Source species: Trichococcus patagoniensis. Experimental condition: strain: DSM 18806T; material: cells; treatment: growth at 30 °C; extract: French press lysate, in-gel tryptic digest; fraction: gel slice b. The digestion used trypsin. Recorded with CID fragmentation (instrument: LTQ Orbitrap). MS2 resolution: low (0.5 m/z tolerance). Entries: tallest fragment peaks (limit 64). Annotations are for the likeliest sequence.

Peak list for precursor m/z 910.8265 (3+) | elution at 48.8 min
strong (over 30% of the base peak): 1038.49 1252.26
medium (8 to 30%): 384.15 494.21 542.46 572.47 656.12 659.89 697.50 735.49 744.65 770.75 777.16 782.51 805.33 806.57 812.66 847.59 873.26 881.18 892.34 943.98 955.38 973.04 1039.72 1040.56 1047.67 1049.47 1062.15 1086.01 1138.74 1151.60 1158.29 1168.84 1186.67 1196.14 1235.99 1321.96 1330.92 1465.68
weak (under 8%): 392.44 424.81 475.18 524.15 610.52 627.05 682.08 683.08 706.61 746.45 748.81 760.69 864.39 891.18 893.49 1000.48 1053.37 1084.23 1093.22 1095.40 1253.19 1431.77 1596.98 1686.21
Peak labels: 524.15 = b5-H2O, 542.46 = b5, 659.89 = b13-H2O^2, 748.81 = y14^2, 805.33 = y8, 873.26 = y25^3, 892.34 = y9, 893.49 = y9 isotope, 1038.49 = y20^2, 1047.67 = b20-H2O^2 or b10-H2O, 1086.01 = y21-H2O^2, 1095.40 = y21^2, 1138.74 = y22^2, 1151.60 = y11, 1196.14 = y23^2, 1252.26 = y24^2
Best match: ILIDSIPEALAVTDKVC[+57.0215]SSVNIGSTK
Conf.: high, 90%
Modifications: carbamidomethylation on C17
Theoretical neutral mass: 2729.4521 Da
Precursor error: +2.0 ppm
Backbone bonds with an ion: 10 of 25
Protein: UPF0210 protein C8U37_111108 (C8U37_111108, A0A2T5IJL5)
Residues: 129-154
Species: Trichococcus patagoniensis
Residues whose order the peaks leave open: P7-V12, T13-K15, V16-C17, S19-K26